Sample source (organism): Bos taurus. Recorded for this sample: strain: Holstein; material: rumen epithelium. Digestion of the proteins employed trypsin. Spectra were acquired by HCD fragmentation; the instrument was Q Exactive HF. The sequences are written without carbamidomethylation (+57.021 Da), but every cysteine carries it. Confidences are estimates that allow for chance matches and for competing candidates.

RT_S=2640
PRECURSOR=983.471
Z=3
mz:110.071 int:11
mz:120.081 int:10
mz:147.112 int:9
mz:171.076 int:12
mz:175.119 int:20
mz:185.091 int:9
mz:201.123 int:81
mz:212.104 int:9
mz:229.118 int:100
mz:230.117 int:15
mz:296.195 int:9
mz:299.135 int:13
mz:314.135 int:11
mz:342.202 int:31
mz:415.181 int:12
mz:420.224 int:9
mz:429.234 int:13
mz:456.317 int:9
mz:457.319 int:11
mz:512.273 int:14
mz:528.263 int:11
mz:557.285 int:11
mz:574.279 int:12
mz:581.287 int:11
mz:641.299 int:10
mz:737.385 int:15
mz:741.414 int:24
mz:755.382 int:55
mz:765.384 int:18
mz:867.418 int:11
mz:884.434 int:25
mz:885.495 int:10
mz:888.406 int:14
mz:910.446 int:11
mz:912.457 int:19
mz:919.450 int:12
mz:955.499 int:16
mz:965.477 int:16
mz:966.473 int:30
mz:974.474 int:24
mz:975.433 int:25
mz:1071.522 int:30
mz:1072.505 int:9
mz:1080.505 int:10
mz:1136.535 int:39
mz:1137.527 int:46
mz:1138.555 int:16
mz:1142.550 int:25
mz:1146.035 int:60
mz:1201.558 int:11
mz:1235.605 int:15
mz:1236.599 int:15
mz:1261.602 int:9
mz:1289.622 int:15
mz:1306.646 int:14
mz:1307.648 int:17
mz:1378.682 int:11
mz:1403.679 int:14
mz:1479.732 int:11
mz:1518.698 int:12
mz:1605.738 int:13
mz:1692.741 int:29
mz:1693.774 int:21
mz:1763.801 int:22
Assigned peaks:
147.11	y1
420.22	y3
557.29	y4
1071.52	y9
1142.55	y10
1289.62	y11
1403.68	y12
1518.70	y13
1605.74	y14
1692.74	y15
1763.80	y16
1146.04	y21^2
229.12	b2
342.20	b3
429.23	b4
755.38	b7
1072.51	b10
641.30	y5-NH3
966.47	y8-H2O
1137.53	y21-NH3^2
1201.56	y22-NH3^2
512.27	b5-H2O
737.39	b7-H2O
201.12	a2
185.09	internal-PS
314.14	internal-PSE
415.18	internal-PSET
528.26	internal-PSETL
110.07	immonium H
120.08	immonium F
Best match: DLLSTQPSETLASSDNFASTQPTHSWK (0.99)
Elemental formula: C127H194N34O47; Theoretical neutral mass: 2947.3836 Da; Backbone bonds with an ion: 17 of 26; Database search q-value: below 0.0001; Protein match: Survival of motor neuron-related-splicing factor 30 (SMNDC1, Q3T045); Location: 48-74; Observed mass: 2947.391 Da